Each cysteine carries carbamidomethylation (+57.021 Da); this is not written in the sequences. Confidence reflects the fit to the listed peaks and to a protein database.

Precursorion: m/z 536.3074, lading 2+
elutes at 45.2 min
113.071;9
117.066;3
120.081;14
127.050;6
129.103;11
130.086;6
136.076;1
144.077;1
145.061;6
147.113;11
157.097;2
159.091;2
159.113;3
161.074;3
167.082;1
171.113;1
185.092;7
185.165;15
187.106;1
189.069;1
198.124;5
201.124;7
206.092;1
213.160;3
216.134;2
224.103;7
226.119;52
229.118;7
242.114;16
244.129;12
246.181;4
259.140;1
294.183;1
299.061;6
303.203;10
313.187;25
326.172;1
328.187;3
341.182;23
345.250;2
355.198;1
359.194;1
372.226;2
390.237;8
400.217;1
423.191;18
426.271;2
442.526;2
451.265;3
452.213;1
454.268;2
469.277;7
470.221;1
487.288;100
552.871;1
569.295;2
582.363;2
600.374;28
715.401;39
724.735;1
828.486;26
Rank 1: GSVIDIPSGVK, very high, 99%
Mods: none
Elemental formula: C47H82N12O16
Backbone bonds with an ion: 9 of 10
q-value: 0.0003
Neutral mass: 1070.600 Da
Stretches of unproven order: G1-S2
Annotated peaks: a2 117.066; b2-H2O 127.050; y1-H2O 129.103; y1-NH3 130.086; b2 145.061; y1 147.113; internal GV 157.097; internal SV-CO 159.113; internal PS-H2O 167.082; internal PS 185.092; internal VI-CO 185.165; internal SV 187.106; internal ID-CO 201.124; internal VI 213.160; a3 216.134; internal PSG-H2O 224.103; b3-H2O 226.119; internal ID 229.118; internal PSG 242.114; b3 244.129; y2 246.181; y3 303.203; internal DIP 326.172; internal VID 328.187; internal PSGV 341.182; internal IPSG 355.198; y4-H2O 372.226; y4 390.237; y5-H2O 469.277; y5 487.288; y6-H2O 582.363; y6 600.374; y7 715.401; y8 828.486

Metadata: Cell pellets lysed in SDS/DTT with heating and sonication, FASP digestion with trypsin, desalted; nanoLC on a 50 cm C18 column with a 90 min gradient; Q Exactive data-dependent top-10 HCD. Sample conditions: material: cell pellet. Digestion: trypsin. The instrument used was Q Exactive.